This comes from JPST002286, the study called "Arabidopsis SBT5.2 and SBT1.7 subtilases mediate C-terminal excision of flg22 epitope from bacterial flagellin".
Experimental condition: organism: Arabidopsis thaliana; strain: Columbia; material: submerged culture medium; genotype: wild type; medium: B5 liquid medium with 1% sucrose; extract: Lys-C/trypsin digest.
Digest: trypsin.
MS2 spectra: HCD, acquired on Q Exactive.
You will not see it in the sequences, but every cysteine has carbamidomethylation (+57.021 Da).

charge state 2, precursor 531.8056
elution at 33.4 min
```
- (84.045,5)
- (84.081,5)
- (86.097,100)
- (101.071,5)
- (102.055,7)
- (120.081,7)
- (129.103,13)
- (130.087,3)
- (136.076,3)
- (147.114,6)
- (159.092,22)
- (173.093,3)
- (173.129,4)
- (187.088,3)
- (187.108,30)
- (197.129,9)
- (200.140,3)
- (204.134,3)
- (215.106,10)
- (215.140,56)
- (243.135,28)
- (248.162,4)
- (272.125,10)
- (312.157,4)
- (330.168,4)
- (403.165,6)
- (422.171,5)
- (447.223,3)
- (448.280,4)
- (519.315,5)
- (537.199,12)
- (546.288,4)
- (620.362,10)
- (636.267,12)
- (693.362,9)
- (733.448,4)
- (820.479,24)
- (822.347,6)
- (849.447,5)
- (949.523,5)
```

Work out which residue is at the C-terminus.
Lysine (K).

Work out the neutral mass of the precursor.
That works out to 1061.597 Da: (m/z − 1.00728) × 2.

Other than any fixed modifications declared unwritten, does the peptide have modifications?
No modifications to list.

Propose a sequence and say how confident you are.
IESLTASLTK
Match confidence: 0.99

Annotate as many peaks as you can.
84.045 imm. E-H2O, 84.081 imm. K-NH3, 86.097 imm. L/I, 102.055 imm. E, 129.103 y1-H2O, 130.087 y1-NH3, 147.114 y1, 173.093 internal TA, 215.140 a2, 243.135 b2, 248.162 y2, 312.157 b3-H2O, 330.168 b3, 448.280 y4, 519.315 y5, 620.362 y6, 733.448 y7, 820.479 y8, 949.523 y9
Likely co-fragmented peptide: DVGVFVQDGK/2 at m/z 532.27, with 204.134 y2, 272.125 b3, 447.223 y4, 546.288 y5, 693.362 y6, 849.447 y8